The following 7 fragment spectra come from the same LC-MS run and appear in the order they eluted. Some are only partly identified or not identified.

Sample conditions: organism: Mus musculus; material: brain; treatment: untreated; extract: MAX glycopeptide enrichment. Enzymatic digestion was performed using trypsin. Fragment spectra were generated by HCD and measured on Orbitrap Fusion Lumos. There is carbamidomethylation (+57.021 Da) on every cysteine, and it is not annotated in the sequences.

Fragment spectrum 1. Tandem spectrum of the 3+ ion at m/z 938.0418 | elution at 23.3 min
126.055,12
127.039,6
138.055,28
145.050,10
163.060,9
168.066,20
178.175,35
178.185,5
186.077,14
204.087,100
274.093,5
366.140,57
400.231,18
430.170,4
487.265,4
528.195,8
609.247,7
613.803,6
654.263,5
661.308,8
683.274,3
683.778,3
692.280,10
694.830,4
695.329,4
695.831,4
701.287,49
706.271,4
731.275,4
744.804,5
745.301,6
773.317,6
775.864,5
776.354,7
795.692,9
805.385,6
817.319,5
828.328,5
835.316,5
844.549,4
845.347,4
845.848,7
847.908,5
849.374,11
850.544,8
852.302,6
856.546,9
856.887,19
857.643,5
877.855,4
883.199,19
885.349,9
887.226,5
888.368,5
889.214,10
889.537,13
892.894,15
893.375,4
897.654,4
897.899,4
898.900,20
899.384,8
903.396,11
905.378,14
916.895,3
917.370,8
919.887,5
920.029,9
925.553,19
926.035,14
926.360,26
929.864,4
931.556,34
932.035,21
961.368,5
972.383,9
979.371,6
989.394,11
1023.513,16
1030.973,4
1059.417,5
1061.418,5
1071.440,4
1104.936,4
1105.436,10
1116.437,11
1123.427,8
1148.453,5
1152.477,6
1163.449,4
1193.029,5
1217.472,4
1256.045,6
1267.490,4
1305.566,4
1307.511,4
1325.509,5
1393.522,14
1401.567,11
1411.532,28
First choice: GGGGNSSSSGSGSGSGSGSPSTGSSGSSS[Phospho]SPGAR
How sure: moderate
Alternatives: GGGGNSSSSGSGSGSGSGSPSTGSSGSSSS[Phospho]PGAR, very low
Annotated peaks for the first candidate: 701.287 [y15(2+)] | 1411.532 [b19] | 932.035 [parent-H2O(3+)] | 400.231 [y4] | 905.378 [parent-H3PO4(3+)] | 1393.522 [b19-H2O] | 1116.437 [y12] | 1401.567 [y15] | 989.394 [y23(2+)] | 692.280 [y15-H2O(2+)] | 1105.436 [y26(2+) M+1] | 972.383 [y10] | 885.349 [y9] | 1123.427 [b15] | 917.370 [y21(2+)] | 609.247 [y13(2+)] | 845.848 [y19(2+) M+1] | 773.317 [y17(2+)] | 745.301 [y16(2+) M+1] | 979.371 [b13] | 1061.418 [y25(2+)] | 744.804 [y16(2+)] | 654.263 [y6] | 1059.417 [y11] | 835.316 [b11] | 1148.453 [y27(2+)] | 961.368 [b13-H2O] | 817.319 [b11-H2O] | 828.328 [y8] | 1217.472 [y13] | 1267.490 [b17] | 845.347 [y19(2+)] | 430.170 [b6] | 487.265 [y5] | 1104.936 [y26(2+)]

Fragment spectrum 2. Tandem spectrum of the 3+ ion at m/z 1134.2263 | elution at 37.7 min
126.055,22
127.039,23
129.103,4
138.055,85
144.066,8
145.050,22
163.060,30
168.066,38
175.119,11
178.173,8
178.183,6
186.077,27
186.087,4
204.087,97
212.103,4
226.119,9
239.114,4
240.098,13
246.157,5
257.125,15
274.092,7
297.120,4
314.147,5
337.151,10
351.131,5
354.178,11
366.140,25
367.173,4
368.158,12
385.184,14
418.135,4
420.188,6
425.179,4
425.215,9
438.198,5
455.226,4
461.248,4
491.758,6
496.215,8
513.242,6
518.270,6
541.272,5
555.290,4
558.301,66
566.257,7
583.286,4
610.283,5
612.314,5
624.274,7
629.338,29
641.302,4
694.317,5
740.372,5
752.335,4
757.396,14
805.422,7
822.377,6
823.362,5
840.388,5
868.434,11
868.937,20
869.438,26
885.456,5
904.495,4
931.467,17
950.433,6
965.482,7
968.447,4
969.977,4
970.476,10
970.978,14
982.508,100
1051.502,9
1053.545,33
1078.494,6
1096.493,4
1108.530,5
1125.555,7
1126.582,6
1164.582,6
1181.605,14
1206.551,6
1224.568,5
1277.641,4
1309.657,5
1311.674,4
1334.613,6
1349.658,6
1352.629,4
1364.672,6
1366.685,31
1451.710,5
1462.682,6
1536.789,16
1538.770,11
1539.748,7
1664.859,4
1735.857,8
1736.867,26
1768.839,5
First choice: QPQTQQQ[Deamidated]QQQQQQQQGLGQQAPQQAPSQAR
How sure: low
Alternatives: QPQTQQ[Deamidated]QQQQQQQQQGLGQQAPQQAPSQAR, low
Annotated peaks for the first candidate: 982.508 [y9] | 558.301 [y5] | 1053.545 [y10] | 1366.685 [y13] | 629.338 [y6] | 1536.789 [y15] | 257.125 [internal QQ] | 757.396 [y7] | 1181.605 [y11] | 385.184 [internal QQQ] | 868.434 [y8-NH3] | 354.178 [b3] | 175.119 [y1] | 337.151 [b3-NH3] | 226.119 [b2] | 425.215 [internal QQAP] | 566.257 [b5-NH3] | 965.482 [y9-NH3] | 1349.658 [y13-NH3] | 950.433 [b8-H2O] | 1078.494 [b9-H2O] | 518.270 [y10-H2O(2+)] | 513.242 [internal QQQQ] | 1164.582 [y11-NH3] | 1206.551 [b10-H2O] | 822.377 [b7-H2O] | 1334.613 [b11-H2O] | 491.758 [y9(2+)] | 1462.682 [b12-H2O] | 694.317 [b6-NH3] | 314.147 [internal QQG] | 1309.657 [y12] | 246.157 [y2] | 438.198 [b4-NH3] | 541.272 [y5-NH3] | 612.314 [y6-NH3] | 823.362 [b7-NH3] | 740.372 [y7-NH3] | 885.456 [y8] | 840.388 [b7] | 1224.568 [b10] | 1352.629 [b11] | 968.447 [b8] | 455.226 [b4] | 555.290 [a5] | 583.286 [b5] | 1664.859 [y16] | 186.087 [internal QG] | 461.248 [y4]

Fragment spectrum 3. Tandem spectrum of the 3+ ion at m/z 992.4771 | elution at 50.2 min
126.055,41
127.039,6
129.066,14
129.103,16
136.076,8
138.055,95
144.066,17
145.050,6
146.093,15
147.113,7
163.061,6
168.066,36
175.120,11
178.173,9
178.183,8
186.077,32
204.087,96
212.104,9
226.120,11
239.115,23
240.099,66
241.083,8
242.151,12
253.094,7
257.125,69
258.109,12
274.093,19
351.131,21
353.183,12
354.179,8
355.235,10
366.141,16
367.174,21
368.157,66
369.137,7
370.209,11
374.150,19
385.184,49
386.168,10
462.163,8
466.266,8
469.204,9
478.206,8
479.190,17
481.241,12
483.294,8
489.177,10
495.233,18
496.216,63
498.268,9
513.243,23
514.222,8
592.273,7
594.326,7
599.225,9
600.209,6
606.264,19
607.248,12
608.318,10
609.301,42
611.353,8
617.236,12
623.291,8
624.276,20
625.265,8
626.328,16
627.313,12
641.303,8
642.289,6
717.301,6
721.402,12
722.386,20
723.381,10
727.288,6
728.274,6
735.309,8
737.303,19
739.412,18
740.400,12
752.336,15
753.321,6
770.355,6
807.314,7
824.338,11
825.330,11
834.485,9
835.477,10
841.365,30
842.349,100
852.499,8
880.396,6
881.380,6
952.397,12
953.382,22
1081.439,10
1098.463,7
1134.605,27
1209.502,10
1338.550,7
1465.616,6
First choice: QQQQLLIQQQQQQQQ[Deamidated]QQPQQN[Deamidated]HMS
How sure: very low
Alternatives: QQQQLLIQQQQQQQ[Deamidated]QQQPQQN[Deamidated]HMS, very low; QQQQLLIQQQQQQ[Deamidated]QQQQPQQN[Deamidated]HMS, very low; QQQQLLIQQQ[Deamidated]QQQQQQQPQQN[Deamidated]HMS, very low
Annotated peaks for the first candidate: 842.349 [y7] | 257.125 [b2] | 368.157 [b3-NH3] | 240.099 [b2-NH3] | 496.216 [b4-NH3] | 385.184 [b3] | 609.301 [b5-NH3] | 513.243 [b4] | 239.115 [b2-H2O] | 953.382 [y8-NH3] | 367.174 [b3-H2O] | 722.386 [b6-NH3] | 737.303 [internal PQQN[Deamidated]HM] | 606.264 [internal PQQN[Deamidated]H] | 374.150 [y3] | 495.233 [b4-H2O] | 739.412 [b6] | 626.328 [b5] | 242.151 [internal QL] | 258.109 [internal QQ[Deamidated]] | 952.397 [y8-H2O] | 617.236 [y5] | 721.402 [b6-H2O] | 226.120 [internal QP] | 824.338 [y7-H2O] | 825.330 [y7-NH3] | 370.209 [internal QQL] | 1209.502 [y10-H2O] | 489.177 [y4] | 608.318 [b5-H2O] | 1081.439 [y9-NH3] | 355.235 [internal QLL] | 835.477 [b7-NH3] | 386.168 [internal QQQ[Deamidated]] | 469.204 [internal PQQN[Deamidated]] | 498.268 [internal QQQL] | 599.225 [y5-H2O] | 834.485 [b7-H2O] | 852.499 [b7] | 483.294 [internal QQLL] | 354.179 [internal QQP] | 1338.550 [y11-NH3] | 253.094 [internal N[Deamidated]H] | 1098.463 [y9] | 600.209 [y5-NH3] | 1465.616 [y12-H2O] | 727.288 [y6-H2O] | 728.274 [y6-NH3]

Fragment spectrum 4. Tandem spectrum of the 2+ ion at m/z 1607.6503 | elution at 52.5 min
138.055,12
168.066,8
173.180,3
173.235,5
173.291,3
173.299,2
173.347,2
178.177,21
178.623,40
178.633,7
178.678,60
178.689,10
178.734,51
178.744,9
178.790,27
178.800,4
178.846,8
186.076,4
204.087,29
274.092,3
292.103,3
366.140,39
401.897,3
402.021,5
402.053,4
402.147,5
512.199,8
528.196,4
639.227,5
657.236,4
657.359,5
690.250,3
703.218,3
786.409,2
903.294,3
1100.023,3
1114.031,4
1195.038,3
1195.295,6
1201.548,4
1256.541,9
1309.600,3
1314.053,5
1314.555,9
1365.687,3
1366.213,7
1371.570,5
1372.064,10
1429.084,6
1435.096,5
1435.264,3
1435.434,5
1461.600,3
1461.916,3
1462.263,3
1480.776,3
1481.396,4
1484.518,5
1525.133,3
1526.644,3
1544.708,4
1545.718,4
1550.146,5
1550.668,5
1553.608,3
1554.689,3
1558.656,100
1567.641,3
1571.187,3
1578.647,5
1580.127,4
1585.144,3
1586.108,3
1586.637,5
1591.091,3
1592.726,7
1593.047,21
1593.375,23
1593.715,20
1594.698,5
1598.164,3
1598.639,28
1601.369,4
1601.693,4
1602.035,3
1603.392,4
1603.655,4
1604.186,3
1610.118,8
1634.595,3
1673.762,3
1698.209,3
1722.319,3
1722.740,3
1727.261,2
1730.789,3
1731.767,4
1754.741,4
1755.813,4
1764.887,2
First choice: GGQDDDDAETGLT[Phospho]EGEGEGEEEKEPENLGK
How sure: low
Alternatives: GGQDDDDAET[Phospho]GLTEGEGEGEEEKEPENLGK, very low
Annotated peaks for the first candidate: 1558.656 [parent-H3PO4(2+)] | 1598.639 [parent-H2O(2+)] | 1372.064 [y25(2+) M+1] | 1314.555 [y24(2+) M+1] | 1256.541 [y23(2+)] | 1429.084 [y26(2+)] | 1484.518 [b14] | 1314.053 [y24(2+)] | 657.359 [y6] | 1371.570 [y25(2+)] | 1545.718 [y14 M+1] | 1544.708 [y14] | 1730.789 [y16] | 903.294 [b9] | 1673.762 [y15] | 703.218 [b7] | 786.409 [y7]

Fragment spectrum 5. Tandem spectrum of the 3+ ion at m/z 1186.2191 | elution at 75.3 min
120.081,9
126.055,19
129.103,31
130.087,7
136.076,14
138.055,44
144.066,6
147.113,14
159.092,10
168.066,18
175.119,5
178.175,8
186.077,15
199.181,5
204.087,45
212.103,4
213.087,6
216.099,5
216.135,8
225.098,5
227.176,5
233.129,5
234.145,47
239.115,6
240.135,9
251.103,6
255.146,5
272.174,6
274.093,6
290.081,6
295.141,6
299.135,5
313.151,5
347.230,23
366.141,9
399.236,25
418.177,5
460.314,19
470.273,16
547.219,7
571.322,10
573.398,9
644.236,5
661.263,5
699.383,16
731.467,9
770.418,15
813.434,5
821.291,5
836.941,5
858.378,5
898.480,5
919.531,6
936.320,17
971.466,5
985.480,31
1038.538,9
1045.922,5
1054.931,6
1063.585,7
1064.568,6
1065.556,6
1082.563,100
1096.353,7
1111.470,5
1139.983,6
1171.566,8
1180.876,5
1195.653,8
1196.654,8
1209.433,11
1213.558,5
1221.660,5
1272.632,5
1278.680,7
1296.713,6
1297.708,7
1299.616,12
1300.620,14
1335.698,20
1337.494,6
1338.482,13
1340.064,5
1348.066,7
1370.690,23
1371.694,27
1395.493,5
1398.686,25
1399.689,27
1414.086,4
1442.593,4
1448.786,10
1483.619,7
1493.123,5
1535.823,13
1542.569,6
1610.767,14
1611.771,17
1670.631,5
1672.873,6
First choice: KECENCDCLQ[Deamidated]GFQLTHSLGGGTGSGMGTLLISK
How sure: high
Alternatives: none in contention
Mass error: +7.1 ppm
Backbone bonds with an ion: 26 of 32
Annotated peaks: 234.145 [y2] | 129.103 [y1-H2O] | 347.230 [y3] | 1335.698 [y15] | 460.314 [y4] | 936.320 [b7] | 147.113 [y1] | 1535.823 [y17] | 1338.482 [b10] | 1209.433 [b9] | 1448.786 [y16] | 573.398 [y5] | 120.081 [imm F] | 731.467 [y7] | 240.135 [b2-H2O] | 216.135 [y2-H2O] | 547.219 [b4] | 130.087 [y1-NH3] | 1348.066 [b25(2+)] | 1483.619 [b28-H2O(2+)] | 1096.353 [b8] | 1063.585 [y11] | 1278.680 [y14] | 1672.873 [y18] | 1542.569 [b12] | 919.531 [y9] | 1054.931 [b17(2+)] | 1139.983 [b19(2+)] | 1670.631 [b13] | 1045.922 [b17-H2O(2+)] | 644.236 [b5-NH3] | 1111.470 [b18(2+)] | 216.099 [internal GGT] | 1395.493 [b11] | 661.263 [b5] | 836.941 [y18(2+)] | 821.291 [b6] | 418.177 [b3] | 1221.660 [y13]

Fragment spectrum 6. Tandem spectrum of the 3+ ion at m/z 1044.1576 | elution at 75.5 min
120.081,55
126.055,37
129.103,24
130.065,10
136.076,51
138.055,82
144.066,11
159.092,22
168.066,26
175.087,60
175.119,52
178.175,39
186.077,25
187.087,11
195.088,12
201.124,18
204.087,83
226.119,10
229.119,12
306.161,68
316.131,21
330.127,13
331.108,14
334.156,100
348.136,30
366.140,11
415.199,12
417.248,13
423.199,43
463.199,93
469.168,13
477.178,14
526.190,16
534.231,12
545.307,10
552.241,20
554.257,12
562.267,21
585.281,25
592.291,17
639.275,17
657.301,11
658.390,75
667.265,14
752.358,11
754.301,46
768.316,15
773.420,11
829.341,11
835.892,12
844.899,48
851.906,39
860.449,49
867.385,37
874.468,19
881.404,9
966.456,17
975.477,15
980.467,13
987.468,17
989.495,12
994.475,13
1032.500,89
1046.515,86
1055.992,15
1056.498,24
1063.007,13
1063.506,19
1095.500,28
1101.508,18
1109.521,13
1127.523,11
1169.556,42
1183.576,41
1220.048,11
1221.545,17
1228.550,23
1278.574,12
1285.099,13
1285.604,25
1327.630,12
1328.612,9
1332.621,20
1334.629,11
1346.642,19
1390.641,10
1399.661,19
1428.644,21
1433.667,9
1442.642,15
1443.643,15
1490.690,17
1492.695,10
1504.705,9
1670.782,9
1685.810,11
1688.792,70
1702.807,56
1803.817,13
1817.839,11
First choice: FWEVISDE[Methyl]HGIDPTGTYHGDSDLQLER
How sure: moderate
Alternatives: none in contention
Annotated peaks: 334.156 [b2] | 463.199 [b3] | 1032.500 [y9] | 658.390 [y5] | 1688.792 [y15] | 306.161 [a2] | 120.081 [imm F] | 175.119 [y1] | 136.076 [imm Y] | 860.449 [y7] | 844.899 [y15(2+)] | 423.199 [internal HGID] | 1169.556 [y10] | 585.281 [y10(2+)] | 1285.604 [y23(2+) M+1] | 1056.498 [y19(2+) M+1] | 1228.550 [y22(2+)] | 159.092 [imm W] | 316.131 [internal WE] | 562.267 [b4] | 1332.621 [y11] | 201.124 [internal IS] | 987.468 [y18(2+)] | 1490.690 [y13] | 975.477 [y8] | 1055.992 [y19(2+)] | 417.248 [y3] | 1285.099 [y23(2+)] | 1803.817 [y16] | 415.199 [internal WEV] | 1327.630 [b11] | 229.119 [internal EV] | 835.892 [y15-H2O(2+)] | 195.088 [internal HG] | 1334.629 [y24(2+)] | 773.420 [y6] | 1127.523 [y20(2+)] | 1220.048 [y22-NH3(2+)] | 657.301 [internal PTGTYH] | 1390.641 [y25-NH3(2+)] | 545.307 [y4] | 1670.782 [y15-H2O] | 1433.667 [y12]

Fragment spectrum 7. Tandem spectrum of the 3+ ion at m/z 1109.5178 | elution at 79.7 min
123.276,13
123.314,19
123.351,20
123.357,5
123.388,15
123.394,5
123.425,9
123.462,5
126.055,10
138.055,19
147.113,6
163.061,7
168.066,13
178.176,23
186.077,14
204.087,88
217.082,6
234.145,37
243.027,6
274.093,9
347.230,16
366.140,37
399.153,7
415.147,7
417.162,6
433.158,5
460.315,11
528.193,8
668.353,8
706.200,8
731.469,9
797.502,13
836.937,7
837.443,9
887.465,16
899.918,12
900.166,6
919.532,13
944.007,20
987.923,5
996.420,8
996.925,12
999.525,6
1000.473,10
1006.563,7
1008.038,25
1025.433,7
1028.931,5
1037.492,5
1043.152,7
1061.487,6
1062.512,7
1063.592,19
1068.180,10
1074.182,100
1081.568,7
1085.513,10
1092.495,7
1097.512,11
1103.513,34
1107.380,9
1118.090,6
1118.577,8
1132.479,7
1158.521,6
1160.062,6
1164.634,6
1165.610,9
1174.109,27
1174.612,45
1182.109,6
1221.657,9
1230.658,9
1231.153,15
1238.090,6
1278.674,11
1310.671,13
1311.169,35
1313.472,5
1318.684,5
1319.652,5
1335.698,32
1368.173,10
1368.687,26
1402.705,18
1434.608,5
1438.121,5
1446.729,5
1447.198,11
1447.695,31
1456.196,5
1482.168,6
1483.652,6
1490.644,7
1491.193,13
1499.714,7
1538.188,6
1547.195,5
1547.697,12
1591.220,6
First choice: not identified